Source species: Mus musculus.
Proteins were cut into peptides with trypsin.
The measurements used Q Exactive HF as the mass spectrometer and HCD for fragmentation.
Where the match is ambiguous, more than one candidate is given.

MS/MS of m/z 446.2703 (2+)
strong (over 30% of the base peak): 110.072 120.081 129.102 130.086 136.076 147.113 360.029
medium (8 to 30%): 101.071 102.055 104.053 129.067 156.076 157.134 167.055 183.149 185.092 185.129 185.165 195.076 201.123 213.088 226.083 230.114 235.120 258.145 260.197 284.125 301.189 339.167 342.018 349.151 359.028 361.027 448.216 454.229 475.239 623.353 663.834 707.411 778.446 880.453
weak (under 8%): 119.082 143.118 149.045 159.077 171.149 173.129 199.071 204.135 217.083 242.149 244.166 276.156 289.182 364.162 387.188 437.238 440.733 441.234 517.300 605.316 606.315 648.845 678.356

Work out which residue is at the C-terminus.
Lysine, K.

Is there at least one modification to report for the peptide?
No, none to report.

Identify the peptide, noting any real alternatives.
IANAYVIK
Assignment confidence: 99%

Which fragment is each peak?
y1-H2O (129.102), y1-NH3 (130.086), imm Y (136.076), y1 (147.113), a2 (157.134), b2 (185.129), y2 (260.197), internal NAY (349.151), internal NAYV (448.216), y6 (707.411), y7 (778.446)